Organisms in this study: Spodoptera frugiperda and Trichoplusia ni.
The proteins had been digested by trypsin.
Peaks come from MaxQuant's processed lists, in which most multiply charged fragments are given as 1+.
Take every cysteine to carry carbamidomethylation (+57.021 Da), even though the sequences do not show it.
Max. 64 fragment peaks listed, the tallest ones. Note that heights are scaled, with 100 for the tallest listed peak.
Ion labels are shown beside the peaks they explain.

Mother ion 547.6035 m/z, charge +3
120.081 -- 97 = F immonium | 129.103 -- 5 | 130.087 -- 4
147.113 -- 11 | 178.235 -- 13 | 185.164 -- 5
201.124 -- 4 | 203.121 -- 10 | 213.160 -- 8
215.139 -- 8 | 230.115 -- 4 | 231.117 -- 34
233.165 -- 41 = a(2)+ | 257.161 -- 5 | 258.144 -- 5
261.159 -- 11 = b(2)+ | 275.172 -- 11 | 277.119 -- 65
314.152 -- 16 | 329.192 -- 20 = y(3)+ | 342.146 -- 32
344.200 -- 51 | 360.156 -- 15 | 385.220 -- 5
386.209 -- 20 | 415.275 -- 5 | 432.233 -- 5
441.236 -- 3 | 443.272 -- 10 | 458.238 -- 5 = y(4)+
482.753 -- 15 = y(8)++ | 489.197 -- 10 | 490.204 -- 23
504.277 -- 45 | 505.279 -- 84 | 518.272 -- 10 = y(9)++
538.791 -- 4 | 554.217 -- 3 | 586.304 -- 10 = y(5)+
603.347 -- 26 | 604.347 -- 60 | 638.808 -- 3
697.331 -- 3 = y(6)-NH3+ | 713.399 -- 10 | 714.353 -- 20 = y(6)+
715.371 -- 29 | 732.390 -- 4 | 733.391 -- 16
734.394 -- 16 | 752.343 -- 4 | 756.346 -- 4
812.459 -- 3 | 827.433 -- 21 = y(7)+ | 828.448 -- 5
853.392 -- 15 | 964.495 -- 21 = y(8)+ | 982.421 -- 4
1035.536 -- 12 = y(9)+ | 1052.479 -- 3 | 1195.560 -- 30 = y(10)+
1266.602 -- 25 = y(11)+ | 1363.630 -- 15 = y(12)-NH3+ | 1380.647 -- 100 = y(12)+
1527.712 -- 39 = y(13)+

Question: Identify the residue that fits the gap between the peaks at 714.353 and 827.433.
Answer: Peak-to-peak difference 113.080; matches leucine or isoleucine (L/I), residue mass 113.084.

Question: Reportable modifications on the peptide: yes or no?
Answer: No reportable modification.

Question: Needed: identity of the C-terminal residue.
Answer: R, arginine.

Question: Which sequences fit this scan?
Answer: LFNACAHLQQEPGR
Posterior probability: 0.99

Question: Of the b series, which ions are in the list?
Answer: b2.

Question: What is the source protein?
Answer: Probable low-specificity L-threonine aldolase 2 isoform X1 (LOC113492217, A0A7E5VAS6, Trichoplusia ni), residues 205 to 218.

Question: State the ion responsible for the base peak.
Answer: What appears at m/z 1380.647 is y(12)+, namely the last 12 residues (NACAHLQQEPGR), charge 1+.